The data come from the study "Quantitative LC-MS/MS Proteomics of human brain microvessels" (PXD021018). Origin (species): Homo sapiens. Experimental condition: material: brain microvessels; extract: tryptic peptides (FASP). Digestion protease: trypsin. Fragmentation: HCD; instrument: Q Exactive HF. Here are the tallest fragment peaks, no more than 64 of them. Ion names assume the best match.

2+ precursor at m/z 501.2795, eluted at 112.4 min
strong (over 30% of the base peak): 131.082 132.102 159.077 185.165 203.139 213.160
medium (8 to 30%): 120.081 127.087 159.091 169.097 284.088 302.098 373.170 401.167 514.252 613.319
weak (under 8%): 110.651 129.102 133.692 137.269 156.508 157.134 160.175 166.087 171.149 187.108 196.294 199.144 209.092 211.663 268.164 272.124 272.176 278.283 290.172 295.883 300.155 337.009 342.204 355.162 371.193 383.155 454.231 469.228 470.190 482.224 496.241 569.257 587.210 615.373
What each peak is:
132.102: y1 +L
203.139: y2 +A
290.172: y3 +S
213.160: b2 +VI
342.204: b3 +E
514.252: b5 +GD
613.319: b6 +V
496.241: b5-H2O
185.165: a2
131.082: int SA-CO
159.077: int SA
169.097: int VS-H2O
171.149: int VV-CO
187.108: int VS
199.144: int VV
272.124: int GDV
284.088: int EGD-H2O
300.155: int IEG
302.098: int EGD
371.193: int GDVV
401.167: int EGDV
Likeliest peptide: VIEGDVVSAL - confident
Molecular formula: C44H76N10O16 | Theoretical neutral mass: 1000.5441 Da | Error: +0.4 ppm | Cleavages seen: 7 of 9 | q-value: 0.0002 | Peptide ends: one end was not made by the enzyme | Order taken from the database: V1-I2, G4-D5